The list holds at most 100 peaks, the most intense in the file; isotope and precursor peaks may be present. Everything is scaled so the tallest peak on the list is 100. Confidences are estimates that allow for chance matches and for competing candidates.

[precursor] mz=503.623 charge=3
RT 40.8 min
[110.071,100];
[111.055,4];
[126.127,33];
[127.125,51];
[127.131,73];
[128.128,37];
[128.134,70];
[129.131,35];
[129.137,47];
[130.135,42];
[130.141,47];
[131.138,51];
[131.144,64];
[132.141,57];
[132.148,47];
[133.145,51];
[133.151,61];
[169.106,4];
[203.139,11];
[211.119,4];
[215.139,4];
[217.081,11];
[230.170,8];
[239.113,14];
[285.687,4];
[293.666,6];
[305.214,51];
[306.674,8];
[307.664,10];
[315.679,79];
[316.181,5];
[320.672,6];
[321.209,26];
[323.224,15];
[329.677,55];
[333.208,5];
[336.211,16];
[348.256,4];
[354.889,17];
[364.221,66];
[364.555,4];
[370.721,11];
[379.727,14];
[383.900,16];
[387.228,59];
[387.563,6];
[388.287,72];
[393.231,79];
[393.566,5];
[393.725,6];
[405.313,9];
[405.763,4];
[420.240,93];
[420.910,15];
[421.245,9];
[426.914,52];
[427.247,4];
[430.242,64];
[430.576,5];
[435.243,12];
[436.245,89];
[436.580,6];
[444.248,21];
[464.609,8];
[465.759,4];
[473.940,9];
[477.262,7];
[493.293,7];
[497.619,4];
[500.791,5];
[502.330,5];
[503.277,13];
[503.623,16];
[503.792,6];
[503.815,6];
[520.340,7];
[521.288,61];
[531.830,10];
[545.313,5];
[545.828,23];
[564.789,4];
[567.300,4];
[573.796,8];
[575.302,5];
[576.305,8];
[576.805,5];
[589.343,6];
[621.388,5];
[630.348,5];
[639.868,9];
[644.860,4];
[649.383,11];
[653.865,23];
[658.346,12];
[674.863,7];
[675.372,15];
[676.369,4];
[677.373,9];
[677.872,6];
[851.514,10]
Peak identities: y2 +IA = 203.14; y5 +K[TMTpro]SE = 851.51; y7++ +TH = 545.31; b1 +[TMTpro]-D = 420.24; b2 +T = 521.29; b3 +H = 658.35; b3++ = 329.68; b4++ +K[TMTpro] = 545.83; b5++ +S = 589.34; b6++ +E = 653.87; b3-H2O++ = 320.67; b6-H2O++ = 644.86; a2 = 493.29; a3 = 630.35; parent-H2O+++ = 497.62; parent+++ = 503.62; int(K[TMTpro]SE) = 649.38; imm(H) = 110.07; whole tag = 305.21; tag reporter = 126.13; tag reporter = 127.13; tag reporter = 127.13; tag reporter = 128.13; tag reporter = 128.13; tag reporter = 129.13; tag reporter = 129.14; tag reporter = 130.14; tag reporter = 130.14; tag reporter = 131.14; tag reporter = 131.14; tag reporter = 132.14; tag reporter = 132.15; tag reporter = 133.15; tag reporter = 133.15; b1 isotope = 421.25
Candidate peptides:
1. [TMTpro]-DTHK[TMTpro]SEIA	98%
Mods: a TMTpro tag on the N-terminus and a TMTpro tag on K4
Formula: C53[13C]14H111N13[15N]4O21
Calculated monoisotopic mass: 1507.8492 Da
Protein match: Albumin (ALB, P02769)
Location: 25-32
Taxon: Bos taurus
Observed mass: 1507.847 Da
Termini: one end was not made by the enzyme
Stretches of unproven order: I7-A8

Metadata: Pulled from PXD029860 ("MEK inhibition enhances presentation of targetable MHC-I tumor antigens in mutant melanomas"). The sample under study is from Homo sapiens. The study asks how MEK inhibition changes the repertoire of MHC-I-presented peptides in NRAS or BRAF mutant melanoma cell lines. Quantitative immunopeptidomics, with ubiquitination and protein expression profiling, compared MEK inhibitor-treated cells with controls to find upregulated tumor antigens that can then be targeted with pMHC-specific T cell engagers and antibody drug conjugates. Sample conditions: strain: SK-MEL-2; material: melanoma cells. Proteins were subjected to digestion with trypsin. The instrument was Orbitrap Exploris 480, and the fragmentation method was HCD.